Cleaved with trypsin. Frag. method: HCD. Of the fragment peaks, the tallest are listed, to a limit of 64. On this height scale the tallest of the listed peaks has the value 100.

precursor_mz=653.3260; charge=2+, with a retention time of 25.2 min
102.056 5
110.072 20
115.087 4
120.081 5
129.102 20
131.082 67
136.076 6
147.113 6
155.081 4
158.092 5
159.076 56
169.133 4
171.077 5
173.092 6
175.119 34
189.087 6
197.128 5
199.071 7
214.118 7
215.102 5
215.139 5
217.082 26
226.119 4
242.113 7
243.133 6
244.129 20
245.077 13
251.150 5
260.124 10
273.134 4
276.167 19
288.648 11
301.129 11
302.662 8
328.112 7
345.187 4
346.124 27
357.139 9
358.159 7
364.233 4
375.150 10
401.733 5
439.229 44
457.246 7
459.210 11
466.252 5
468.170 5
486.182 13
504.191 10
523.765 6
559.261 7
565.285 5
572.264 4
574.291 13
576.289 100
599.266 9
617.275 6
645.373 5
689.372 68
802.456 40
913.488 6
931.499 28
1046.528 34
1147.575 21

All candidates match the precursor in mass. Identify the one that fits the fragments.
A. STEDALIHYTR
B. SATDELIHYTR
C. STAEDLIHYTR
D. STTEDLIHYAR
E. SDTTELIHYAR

B, SATDELIHYTR. Count the b and y ions that match: 11 for A, 19 for B, 14 for C, 2 for D and 1 for E.

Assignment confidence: confident
Fragment annotation: y1 175.119, y2 276.167, y3 439.229, y4 576.289, y5 689.372, y5++ 345.187, y6 802.456, y6++ 401.733, y7 931.499, y7++ 466.252, y8 1046.528, y8++ 523.765, y9 1147.575, y9++ 574.291, b2 159.076, b3 260.124, b4 375.150, b5 504.191, b6 617.275, y1-NH3 158.092, y4-NH3 559.261, y7-H2O 913.488, y7-H2O++ 457.246, y9-H2O++ 565.285, b3-H2O 242.113, b4-H2O 357.139, b5-H2O 486.182, b6-H2O 599.266, a2 131.082, internal-AT-H2O 155.081, internal-AT 173.092, internal-TD-CO 189.087, internal-TD-H2O 199.071, internal-EL-CO 215.139, internal-TD 217.082, internal-EL 243.133, internal-DE 245.077, internal-IH 251.150, internal-HY-CO 273.134, internal-HY 301.129, internal-TDE-H2O 328.112, internal-TDE 346.124, internal-DEL 358.159, internal-LIH 364.233, internal-TDEL 459.210, E immonium 102.056, H immonium 110.072, Y immonium 136.076